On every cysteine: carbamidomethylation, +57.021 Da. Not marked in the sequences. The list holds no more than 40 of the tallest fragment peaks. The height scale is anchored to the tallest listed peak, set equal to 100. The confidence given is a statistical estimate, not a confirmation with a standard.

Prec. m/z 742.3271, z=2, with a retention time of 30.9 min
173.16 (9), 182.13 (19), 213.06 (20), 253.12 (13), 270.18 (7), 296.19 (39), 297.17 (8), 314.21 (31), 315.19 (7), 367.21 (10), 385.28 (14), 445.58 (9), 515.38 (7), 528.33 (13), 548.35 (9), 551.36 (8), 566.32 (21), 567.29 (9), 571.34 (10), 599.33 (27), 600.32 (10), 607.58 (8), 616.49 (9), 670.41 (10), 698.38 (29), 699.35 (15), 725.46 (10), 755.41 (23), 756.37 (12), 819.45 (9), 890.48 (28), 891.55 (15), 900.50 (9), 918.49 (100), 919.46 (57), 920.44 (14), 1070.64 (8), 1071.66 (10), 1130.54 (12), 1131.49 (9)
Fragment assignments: [(182.13, "y1 +Y"), (253.12, "y2 +A"), (566.32, "y5 +PDT"), (528.33, "b5"), (599.33, "b6 +A"), (698.38, "b7 +V"), (755.41, "b8 +G"), (918.49, "b9 +Y"), (1130.54, "b11 +PD"), (616.49, "b12++ +T"), (548.35, "y5-H2O"), (900.50, "b9-H2O"), (607.58, "b12-H2O++"), (571.34, "a6"), (670.41, "a7"), (890.48, "a9"), (567.29, "y5 isotope"), (600.32, "b6 isotope"), (699.35, "b7 isotope"), (756.37, "b8 isotope"), (919.46, "b9 isotope"), (1131.49, "b11 isotope")]
Sequence: FGADHAVGYPDTAY (high)
Matched intensity: 66%; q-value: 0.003

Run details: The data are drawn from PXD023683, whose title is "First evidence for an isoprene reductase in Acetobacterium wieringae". The sample: organism: enrichment culture (Acetobacterium wieringae and Comamonas sp.); material: cells; medium: H2/bicarbonate minimal medium; treatment: isoprene; time: 10 days. Peptides were produced with trypsin as the protease. Fragmentation was carried out by HCD, with Orbitrap Fusion Lumos as the instrument. Fragments were measured at unit resolution, so match them within 0.5 m/z.